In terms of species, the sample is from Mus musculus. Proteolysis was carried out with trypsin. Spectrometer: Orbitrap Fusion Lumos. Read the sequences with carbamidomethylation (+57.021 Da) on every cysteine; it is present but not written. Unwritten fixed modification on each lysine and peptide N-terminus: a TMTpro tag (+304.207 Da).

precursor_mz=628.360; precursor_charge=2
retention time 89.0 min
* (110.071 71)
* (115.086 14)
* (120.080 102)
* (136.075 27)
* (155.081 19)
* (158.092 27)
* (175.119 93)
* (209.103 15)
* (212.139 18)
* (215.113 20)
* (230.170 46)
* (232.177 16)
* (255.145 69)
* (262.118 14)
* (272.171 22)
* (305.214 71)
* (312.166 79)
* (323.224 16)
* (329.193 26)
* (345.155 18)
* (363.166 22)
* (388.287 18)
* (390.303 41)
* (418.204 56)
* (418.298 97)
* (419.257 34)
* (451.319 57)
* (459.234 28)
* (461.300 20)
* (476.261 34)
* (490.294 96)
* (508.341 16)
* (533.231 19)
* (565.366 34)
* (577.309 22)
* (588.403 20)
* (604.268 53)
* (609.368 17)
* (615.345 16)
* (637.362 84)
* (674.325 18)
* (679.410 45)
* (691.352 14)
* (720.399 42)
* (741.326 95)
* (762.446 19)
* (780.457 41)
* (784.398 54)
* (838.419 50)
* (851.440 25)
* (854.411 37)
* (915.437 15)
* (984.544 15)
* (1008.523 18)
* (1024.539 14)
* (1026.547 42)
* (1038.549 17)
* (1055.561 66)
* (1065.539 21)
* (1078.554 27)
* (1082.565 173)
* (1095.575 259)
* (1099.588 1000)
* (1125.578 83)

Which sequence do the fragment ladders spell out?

Neutral mass 1254.705 Da (precursor m/z 628.360, 2+).

The y series is read from the C-terminus and starts from water plus a proton (19.018):
y1 175.119: +156.101 = R
y2 272.171: +97.052 = P
y3 329.193: +57.022 = G
y4 476.261: +147.068 = F
y5 577.309: +101.048 = T
y6 691.352: +114.043 = N
y7 838.419: +147.067 = F
Intact peptide (MH+) less the final y ion: 417.29 = L/I with the terminal +304.21

Series: b; read from: N-terminus; start: a proton (1.007):
b1 418.298: +417.291 = L/I with the terminal +304.21
b2 565.366: +147.068 = F
b3 679.410: +114.044 = N
b4 780.457: +101.047 = T
b6 984.544: +204.087 = a mass that would fit F + G
Final b -> MH+ less water: 253.16 = a mass that would fit P + R

The sequence assigned to this spectrum is IFNTFGPR, and its computed mass is 1254.705 Da. The mass differences alone cannot distinguish L from I.

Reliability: 99%
Labelled peaks: 120.080 Imm-F, 158.092 y1-NH3, 175.119 y1, 255.145 y2-NH3, 272.171 y2, 305.214 tag ion, 312.166 y3-NH3, 329.193 y3, 345.155 int FNT-H2O, 363.166 int FNT, 390.303 a1, 418.298 b1, 459.234 y4-NH3, 476.261 y4, 565.366 b2, 577.309 y5, 674.325 y6-NH3, 679.410 b3, 691.352 y6, 762.446 b4-H2O, 780.457 b4, 838.419 y7, 984.544 b6
Probably mixed in: NAFM[Oxidation]MLIHADQDR/3 at m/z 627.98, with 418.204 y3, 490.294 b2, 533.231 y4, 604.268 y5, 637.362 b3, 741.326 y6, 784.398 b4, 854.411 y7, 915.437 b5